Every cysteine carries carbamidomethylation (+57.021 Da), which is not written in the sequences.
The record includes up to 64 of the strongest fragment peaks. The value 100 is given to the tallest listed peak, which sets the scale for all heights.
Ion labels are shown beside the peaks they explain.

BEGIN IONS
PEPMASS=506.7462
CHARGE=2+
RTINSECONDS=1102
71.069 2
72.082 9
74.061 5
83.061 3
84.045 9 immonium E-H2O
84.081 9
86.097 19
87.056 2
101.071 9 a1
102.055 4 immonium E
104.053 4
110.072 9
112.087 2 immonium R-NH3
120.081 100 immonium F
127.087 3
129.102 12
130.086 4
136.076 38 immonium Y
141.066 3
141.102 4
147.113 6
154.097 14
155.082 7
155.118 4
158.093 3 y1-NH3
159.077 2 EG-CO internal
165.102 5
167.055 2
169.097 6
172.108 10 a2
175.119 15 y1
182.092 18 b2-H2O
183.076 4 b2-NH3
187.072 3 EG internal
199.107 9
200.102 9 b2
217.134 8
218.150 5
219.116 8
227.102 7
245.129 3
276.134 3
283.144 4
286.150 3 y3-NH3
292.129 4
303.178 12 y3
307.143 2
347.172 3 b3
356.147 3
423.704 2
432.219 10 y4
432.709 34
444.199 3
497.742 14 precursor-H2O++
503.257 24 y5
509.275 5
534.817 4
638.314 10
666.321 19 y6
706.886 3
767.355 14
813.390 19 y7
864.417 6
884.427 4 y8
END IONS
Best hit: QAFYAEGAR (0.99)
Mods: none
Formula: C45H65N13O14
Calculated monoisotopic mass: 1011.4774 Da
Matched intensity: 55%
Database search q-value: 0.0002
Measured neutral mass: 1011.478 Da
Termini: one end was not made by the enzyme
Order not fixed by the main ion series: G7-A8

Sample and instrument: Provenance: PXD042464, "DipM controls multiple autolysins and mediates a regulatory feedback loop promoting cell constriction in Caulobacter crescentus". The sample was sourced from Caulobacter vibrioides. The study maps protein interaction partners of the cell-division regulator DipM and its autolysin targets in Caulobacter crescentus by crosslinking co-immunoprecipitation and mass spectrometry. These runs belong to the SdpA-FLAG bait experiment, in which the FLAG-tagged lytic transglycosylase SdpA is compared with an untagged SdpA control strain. Experimental condition: strain: NA1000 derivative; material: cells; extract: anti-FLAG co-immunoprecipitation after formaldehyde crosslinking. Proteins were cut into peptides with trypsin. Mass spectrometer: Q Exactive Plus. Fragmentation method: HCD.